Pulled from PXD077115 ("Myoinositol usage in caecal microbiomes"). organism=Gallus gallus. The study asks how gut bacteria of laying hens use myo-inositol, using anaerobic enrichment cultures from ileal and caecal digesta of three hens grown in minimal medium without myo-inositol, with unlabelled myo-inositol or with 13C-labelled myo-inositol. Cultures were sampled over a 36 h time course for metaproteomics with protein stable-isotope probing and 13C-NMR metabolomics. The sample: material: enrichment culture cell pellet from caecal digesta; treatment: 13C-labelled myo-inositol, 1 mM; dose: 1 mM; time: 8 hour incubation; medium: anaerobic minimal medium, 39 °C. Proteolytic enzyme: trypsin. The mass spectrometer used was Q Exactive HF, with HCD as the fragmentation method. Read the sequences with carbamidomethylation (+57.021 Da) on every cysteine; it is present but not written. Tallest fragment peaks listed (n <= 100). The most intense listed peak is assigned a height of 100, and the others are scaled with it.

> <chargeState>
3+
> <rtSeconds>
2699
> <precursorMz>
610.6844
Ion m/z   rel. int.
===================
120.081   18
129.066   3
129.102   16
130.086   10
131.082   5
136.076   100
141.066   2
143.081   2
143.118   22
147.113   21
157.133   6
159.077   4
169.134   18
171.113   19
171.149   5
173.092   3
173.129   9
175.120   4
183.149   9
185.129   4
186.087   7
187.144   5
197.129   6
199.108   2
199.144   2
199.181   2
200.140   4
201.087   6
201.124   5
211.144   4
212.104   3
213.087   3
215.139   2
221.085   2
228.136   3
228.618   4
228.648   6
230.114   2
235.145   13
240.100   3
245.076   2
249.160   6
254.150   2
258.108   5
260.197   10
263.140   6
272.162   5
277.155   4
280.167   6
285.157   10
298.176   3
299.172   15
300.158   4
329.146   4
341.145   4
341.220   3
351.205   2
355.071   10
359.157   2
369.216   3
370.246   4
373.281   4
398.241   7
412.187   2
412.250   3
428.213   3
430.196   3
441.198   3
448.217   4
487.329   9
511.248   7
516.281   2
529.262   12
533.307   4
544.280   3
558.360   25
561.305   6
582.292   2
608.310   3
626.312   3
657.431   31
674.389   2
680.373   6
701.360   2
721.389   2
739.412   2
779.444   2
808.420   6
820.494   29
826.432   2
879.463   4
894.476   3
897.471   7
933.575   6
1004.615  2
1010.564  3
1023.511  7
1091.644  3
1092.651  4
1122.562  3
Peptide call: VAEQTPLSALYVANLIK
Probability: 0.99
Alternatives: none found
Mods: none
Formula: C84H140N20O25
Theoretical neutral mass: 1829.0299 Da
Share of listed intensity explained: 79%
Source protein: aldehyde dehydrogenase (NAD(+)) (ALDH2, A0A8V1ABW8)
Protein positions: 278-294
Species: Gallus gallus
Stretches of unproven order: V1-A2
Peak annotations: 129.102 = y1-H2O | 130.086 = y1-NH3 | 131.082 = SA-CO internal | 136.076 = imm(Y) | 141.066 = SA-H2O internal | 143.118 = a2 | 147.113 = y1 | 157.133 = AL-CO internal | 159.077 = SA internal | 171.113 = b2 | 173.092 = AE-CO internal | 173.129 = LS-CO internal | 183.149 = PL-CO internal | 185.129 = AL internal | 186.087 = AN internal | 187.144 = y3²⁺ | 199.108 = TP internal | 200.140 = NL-CO internal | 201.087 = AE internal | 201.124 = LS internal | 211.144 = PL internal | 212.104 = QT-H2O internal | 228.136 = NL internal | 230.114 = QT internal | 235.145 = YV-CO internal | 240.100 = EQ-H2O internal | 249.160 = LY-CO internal | 258.108 = EQ internal | 260.197 = y2 | 263.140 = YV internal | 272.162 = a3 | 277.155 = LY internal | 280.167 = PLS-H2O internal | 285.157 = VAN internal | 298.176 = PLS internal | 299.172 = ANL internal | 300.158 = b3 | 329.146 = AEQ internal | 341.145 = EQT-H2O internal | 341.220 = NLI internal | 359.157 = EQT internal | 369.216 = PLSA internal | 373.281 = y3 | 398.241 = VANL internal | 428.213 = b4 | 430.196 = AEQT internal | 448.217 = YVAN internal | 487.329 = y4 | 511.248 = b5-H2O | 529.262 = b5 | 558.360 = y5 | 608.310 = b6-H2O | 626.312 = b6 | 657.431 = y6 | 721.389 = b7-H2O | 739.412 = b7 | 808.420 = b8-H2O | 820.494 = y7 | 826.432 = b8 | 879.463 = b9-H2O | 897.471 = b9 | 933.575 = y8 | 1004.615 = y9 | 1010.564 = b10 | 1091.644 = y10 | 1092.651 = y10 iso1